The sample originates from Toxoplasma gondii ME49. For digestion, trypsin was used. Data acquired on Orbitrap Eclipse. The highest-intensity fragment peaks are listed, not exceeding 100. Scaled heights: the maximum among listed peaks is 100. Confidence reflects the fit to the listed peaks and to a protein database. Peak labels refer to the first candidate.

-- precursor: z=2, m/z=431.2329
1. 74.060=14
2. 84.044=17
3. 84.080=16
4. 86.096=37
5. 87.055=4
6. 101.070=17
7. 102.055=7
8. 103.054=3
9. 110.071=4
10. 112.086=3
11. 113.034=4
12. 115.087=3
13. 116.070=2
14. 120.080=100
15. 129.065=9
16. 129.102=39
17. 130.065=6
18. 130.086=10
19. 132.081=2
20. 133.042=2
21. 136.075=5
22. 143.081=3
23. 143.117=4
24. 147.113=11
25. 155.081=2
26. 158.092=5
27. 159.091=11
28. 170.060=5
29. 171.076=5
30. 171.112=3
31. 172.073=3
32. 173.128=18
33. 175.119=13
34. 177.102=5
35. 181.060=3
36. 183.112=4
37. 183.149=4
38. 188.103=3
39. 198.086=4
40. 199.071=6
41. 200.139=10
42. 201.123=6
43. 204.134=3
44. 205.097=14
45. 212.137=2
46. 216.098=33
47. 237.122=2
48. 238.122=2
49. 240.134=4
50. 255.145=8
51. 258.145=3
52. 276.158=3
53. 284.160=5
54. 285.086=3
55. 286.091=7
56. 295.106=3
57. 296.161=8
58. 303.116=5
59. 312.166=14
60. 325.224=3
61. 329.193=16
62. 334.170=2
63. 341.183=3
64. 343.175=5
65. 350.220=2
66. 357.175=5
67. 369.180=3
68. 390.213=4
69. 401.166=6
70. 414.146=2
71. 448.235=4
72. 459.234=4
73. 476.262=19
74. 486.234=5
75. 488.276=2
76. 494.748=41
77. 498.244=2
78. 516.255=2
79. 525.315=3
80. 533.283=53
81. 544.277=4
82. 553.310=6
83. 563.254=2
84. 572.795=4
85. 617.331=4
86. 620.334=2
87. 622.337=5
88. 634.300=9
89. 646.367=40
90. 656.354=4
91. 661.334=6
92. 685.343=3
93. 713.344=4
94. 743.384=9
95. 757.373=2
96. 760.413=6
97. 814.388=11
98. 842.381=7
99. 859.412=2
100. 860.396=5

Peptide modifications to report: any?
Modifications to report: none.

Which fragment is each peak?
175.119 -> y1, 329.193 -> y3, 476.262 -> y4, 533.283 -> y5, 646.367 -> y6, 760.413 -> y7, 216.098 -> b2, 158.092 -> y1-NH3, 255.145 -> y2-NH3, 312.166 -> y3-NH3, 459.234 -> y4-NH3, 743.384 -> y7-NH3, 198.086 -> b2-H2O, 199.071 -> b2-NH3, 369.180 -> b4-NH3, 74.060 -> a1, 188.103 -> a2, 143.117 -> int. LG-CO, 155.081 -> int. GP, 171.112 -> int. LG, 177.102 -> int. GF-CO, 205.097 -> int. GF, 86.096 -> L/I immonium, 87.055 -> N immonium, 112.086 -> R-NH3 immonium, 120.080 -> F immonium

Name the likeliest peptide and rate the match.
TNLGFGPR, probability 0.99

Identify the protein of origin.
Redoxin domain-containing protein (TGME49_286630, A0A125YMB2), residues 233 to 240.

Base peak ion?
Ion: F immonium. m/z: 120.080. Corresponds to the immonium ion of phenylalanine.

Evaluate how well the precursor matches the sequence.
Theoretical m/z = 431.2325, thus error = +0.9 ppm.